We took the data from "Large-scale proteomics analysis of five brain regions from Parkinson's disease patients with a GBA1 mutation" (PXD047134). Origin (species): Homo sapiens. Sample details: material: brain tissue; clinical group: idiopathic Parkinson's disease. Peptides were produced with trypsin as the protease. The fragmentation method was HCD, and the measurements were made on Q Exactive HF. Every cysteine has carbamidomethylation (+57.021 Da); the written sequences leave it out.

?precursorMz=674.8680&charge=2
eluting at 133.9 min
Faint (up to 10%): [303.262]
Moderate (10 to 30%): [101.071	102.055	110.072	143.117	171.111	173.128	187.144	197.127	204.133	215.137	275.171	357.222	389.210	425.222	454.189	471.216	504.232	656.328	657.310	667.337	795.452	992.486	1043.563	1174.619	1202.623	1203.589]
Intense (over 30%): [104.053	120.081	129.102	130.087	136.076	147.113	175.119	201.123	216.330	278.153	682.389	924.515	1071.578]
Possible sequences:
- SLRPLDIEFMK - 50%
- SLRPLDLEFMK - 50%
Neutral mass: 1347.721 Da
Fragment assignments (first sequence):
m/z 120.081: imm. F
m/z 129.102: y1-H2O
m/z 924.515: b8
m/z 147.113: y1
m/z 1071.578: b9
m/z 278.153: y2
m/z 682.389: b6
m/z 130.087: y1-NH3
m/z 104.053: imm. M
m/z 201.123: b2
m/z 173.128: a2
m/z 1202.623: b10
m/z 425.222: y3
m/z 102.055: imm. E
m/z 357.222: b3